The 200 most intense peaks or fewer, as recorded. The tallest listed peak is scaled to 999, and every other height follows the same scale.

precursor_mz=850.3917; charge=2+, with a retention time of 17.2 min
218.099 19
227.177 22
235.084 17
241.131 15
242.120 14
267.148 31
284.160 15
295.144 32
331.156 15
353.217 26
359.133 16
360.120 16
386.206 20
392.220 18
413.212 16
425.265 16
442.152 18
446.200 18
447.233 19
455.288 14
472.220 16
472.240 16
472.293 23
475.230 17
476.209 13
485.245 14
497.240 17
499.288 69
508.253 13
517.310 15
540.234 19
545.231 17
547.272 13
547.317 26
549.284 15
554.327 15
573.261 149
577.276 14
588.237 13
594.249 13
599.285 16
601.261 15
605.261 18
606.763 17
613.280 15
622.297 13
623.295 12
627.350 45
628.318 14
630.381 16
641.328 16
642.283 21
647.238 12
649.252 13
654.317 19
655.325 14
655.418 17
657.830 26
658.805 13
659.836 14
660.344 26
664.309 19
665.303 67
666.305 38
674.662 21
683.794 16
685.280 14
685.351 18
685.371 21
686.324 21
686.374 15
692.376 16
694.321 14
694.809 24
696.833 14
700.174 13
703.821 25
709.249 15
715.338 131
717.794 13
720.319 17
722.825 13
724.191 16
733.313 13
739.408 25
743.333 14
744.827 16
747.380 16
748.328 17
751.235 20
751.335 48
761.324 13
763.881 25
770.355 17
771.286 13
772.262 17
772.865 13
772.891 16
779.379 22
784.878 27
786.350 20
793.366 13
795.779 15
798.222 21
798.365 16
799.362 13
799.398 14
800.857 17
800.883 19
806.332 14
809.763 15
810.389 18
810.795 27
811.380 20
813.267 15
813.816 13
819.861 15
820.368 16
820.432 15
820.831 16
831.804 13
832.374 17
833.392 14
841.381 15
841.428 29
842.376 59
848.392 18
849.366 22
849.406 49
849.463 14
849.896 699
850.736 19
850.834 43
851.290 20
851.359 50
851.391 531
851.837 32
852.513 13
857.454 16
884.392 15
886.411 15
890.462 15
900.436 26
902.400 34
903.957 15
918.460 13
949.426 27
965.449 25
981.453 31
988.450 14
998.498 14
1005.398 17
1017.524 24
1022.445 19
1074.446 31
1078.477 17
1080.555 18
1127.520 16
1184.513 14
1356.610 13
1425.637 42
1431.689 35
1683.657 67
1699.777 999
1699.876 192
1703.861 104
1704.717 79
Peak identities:
* 267.15 = a2
* 295.14 = b2
* 475.23 = y8^2
* 476.21 = y4
* 573.26 = y5
* 605.26 = b6-17
* 622.30 = b6
* 694.32 = y13-18^2
* 694.81 = y13-17^2
* 720.32 = y6
* 751.34 = b7
* 841.38 = parent-18^2
* 848.39 = y7
* 949.43 = y8
* 1078.48 = y9
* 1127.52 = b10
* 1699.78 = parent
Best candidate: FFNGGVETQFPGEDR (35%)
Measured neutral mass: 1698.769 Da

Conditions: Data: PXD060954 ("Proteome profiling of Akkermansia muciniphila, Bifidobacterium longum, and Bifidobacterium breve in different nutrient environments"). Taxonomy: Akkermansia muciniphila ATCC BAA-835. Sample conditions: strain: ATCC BAA-835; treatment: monoculture; medium: BHI base medium; material: cell pellet; time: 24 h. The protease here was trypsin. Mass spectrometer used: timsTOF Pro.